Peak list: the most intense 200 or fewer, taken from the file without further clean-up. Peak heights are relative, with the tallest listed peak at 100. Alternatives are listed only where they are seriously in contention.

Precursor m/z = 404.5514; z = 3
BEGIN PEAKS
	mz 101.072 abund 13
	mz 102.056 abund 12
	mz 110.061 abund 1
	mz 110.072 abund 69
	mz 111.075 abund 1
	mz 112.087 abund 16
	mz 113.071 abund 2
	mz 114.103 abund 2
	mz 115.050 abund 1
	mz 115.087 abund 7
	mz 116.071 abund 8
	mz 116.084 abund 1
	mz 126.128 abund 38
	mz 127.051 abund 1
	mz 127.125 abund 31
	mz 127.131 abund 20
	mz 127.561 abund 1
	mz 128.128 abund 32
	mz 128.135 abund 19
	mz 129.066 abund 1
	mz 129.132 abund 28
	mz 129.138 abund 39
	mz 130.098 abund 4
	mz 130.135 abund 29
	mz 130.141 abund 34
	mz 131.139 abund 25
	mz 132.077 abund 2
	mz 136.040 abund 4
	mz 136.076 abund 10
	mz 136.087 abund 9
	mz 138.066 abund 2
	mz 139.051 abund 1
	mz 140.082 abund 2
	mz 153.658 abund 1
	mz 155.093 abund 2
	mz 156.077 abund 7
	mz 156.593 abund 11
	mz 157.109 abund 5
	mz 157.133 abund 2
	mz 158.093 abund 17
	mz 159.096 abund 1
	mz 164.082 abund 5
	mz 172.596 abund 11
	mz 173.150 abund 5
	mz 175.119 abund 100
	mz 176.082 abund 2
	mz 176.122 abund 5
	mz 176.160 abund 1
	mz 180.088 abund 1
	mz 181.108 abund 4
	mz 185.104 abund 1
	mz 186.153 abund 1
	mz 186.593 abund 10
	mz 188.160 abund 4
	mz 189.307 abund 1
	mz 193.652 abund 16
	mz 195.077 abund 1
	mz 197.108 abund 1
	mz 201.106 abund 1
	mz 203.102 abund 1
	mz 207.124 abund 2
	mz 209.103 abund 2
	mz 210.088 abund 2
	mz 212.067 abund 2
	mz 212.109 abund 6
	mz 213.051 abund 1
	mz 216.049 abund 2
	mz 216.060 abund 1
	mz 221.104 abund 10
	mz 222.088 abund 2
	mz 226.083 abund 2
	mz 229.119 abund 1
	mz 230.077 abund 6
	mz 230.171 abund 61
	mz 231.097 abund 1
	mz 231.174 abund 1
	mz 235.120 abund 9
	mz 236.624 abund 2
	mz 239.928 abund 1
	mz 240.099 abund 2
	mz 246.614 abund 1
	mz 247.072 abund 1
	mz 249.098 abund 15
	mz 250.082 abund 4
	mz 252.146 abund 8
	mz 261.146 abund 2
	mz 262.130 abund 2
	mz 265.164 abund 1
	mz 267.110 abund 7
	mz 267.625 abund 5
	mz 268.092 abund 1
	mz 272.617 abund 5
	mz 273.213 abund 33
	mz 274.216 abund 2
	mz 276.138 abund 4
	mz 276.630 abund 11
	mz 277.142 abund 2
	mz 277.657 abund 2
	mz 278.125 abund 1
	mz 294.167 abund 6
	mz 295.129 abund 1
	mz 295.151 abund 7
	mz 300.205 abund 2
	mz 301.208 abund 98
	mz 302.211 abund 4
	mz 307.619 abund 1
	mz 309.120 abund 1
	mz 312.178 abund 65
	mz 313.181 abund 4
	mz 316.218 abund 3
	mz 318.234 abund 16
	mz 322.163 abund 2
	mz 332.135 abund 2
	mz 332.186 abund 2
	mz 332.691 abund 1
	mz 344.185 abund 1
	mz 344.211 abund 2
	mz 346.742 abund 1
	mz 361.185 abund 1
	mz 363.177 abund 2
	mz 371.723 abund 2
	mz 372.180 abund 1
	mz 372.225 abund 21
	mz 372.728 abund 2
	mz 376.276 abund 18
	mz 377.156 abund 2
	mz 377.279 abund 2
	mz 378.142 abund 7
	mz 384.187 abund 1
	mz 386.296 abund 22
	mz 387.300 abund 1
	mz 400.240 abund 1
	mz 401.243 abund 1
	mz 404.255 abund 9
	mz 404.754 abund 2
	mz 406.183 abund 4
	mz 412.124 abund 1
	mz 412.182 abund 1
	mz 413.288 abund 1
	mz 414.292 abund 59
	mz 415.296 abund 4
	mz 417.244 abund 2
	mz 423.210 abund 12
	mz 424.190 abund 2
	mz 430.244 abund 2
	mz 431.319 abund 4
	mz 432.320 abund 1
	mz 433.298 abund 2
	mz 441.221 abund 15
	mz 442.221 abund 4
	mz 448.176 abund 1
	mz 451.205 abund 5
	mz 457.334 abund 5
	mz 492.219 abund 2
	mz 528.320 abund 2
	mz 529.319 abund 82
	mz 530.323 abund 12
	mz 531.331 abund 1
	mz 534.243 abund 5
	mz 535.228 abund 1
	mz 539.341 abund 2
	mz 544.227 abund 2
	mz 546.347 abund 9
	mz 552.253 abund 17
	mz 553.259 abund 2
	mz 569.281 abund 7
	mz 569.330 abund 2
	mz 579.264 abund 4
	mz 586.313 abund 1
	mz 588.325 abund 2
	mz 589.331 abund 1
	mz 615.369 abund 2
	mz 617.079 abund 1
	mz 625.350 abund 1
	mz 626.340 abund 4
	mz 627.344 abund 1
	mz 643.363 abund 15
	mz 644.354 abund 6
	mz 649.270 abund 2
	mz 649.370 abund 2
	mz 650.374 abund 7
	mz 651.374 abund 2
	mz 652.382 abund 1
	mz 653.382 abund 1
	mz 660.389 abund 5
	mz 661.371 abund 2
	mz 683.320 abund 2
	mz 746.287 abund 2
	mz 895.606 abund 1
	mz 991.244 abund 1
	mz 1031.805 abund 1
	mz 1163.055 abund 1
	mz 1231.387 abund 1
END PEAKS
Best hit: (tmt)-AIDNQEHR (prob. 99%)
Precursor mass error: +5.5 ppm
Matched peaks:
- y1 +R, 175.119
- y2 +H, 312.178
- y2++, 156.593
- y3 +E, 441.221
- y4 +Q, 569.281
- y5 +N, 683.320
- b1 +(tmt)-A, 301.208
- b2 +I, 414.292
- b3 +D, 529.319
- b4 +N, 643.363
- y1-H2O, 157.109
- y1-NH3, 158.093
- y2-H2O, 294.167
- y2-NH3, 295.151
- y3-H2O, 423.210
- y3-NH3, 424.190
- y3-H2O++, 212.109
- y4-NH3, 552.253
- y4-H2O++, 276.138
- y4-NH3++, 276.630
- b4-H2O, 625.350
- b4-NH3, 626.340
- a1, 273.213
- a2, 386.296
- a4, 615.369
- int. ID, 229.119
- int. DN, 230.077
- int. EH-H2O, 249.098
- int. EH, 267.110
- Q immonium, 101.072
- E immonium, 102.056
- H immonium, 110.072
- R-NH3 immonium, 112.087
- whole tag, 230.171
- reporter, 126.128
- reporter, 127.125
- reporter, 127.131
- reporter, 128.128
- reporter, 128.135
- reporter, 129.132
- reporter, 129.138
- reporter, 130.135
- reporter, 130.141
- reporter, 131.139
- H immonium isotope, 111.075
- y1-NH3 isotope, 159.096
- y1 isotope, 176.122
- whole tag isotope, 231.174
- a1 isotope, 274.216
- b1 isotope, 302.211
- y2 isotope, 313.181
- a2 isotope, 387.300
- b2 isotope, 415.296
- y3 isotope, 442.221
- b3 isotope, 530.323
- b3 2nd isotope, 531.331
- y4-NH3 isotope, 553.259
- b4-NH3 isotope, 627.344

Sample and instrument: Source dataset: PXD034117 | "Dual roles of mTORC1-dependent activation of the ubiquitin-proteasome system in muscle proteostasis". Sample organism: Mus musculus. Experimental condition: material: skeletal muscle. The digesting enzyme was trypsin. Note that the instrument was Q Exactive HF.